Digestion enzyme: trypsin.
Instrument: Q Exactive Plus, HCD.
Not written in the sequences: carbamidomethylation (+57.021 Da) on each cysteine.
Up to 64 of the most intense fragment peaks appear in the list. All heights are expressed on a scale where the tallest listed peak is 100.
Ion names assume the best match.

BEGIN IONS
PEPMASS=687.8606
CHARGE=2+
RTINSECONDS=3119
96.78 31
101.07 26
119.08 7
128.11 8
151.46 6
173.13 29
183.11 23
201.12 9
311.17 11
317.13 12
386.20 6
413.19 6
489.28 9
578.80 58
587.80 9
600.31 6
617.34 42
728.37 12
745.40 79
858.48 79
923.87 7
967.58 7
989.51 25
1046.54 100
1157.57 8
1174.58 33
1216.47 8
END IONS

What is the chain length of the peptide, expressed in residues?
12 amino acid residues.

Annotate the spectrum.
489.28 = y4 | 617.34 = y5 | 745.40 = y6 | 858.48 = y7 | 989.51 = y8 | 1046.54 = y9 | 587.80 = y10^2+ | 201.12 = b2 | 386.20 = b4 | 600.31 = y5-NH3 | 728.37 = y6-NH3 | 1157.57 = y10-NH3 | 578.80 = y10-H2O^2+ | 183.11 = b2-H2O | 311.17 = b3-H2O | 173.13 = a2 | 317.13 = int(QGM) | 101.07 = imm(Q)

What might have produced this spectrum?
* VTQGMIQQNSLR | 0.99

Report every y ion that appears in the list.
y4, y5, y6, y7, y8, y9 and y10.

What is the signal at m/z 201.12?
The peak at m/z 201.12 belongs to b2, i.e. the first 2 residues (VT), charge 1+.

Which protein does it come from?
Flagellar hook-associated protein 3 (flgL, P96501, Bacillus subtilis), residues 3 to 14.

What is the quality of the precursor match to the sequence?
A theoretical m/z of 687.8615 puts the error at -1.4 ppm.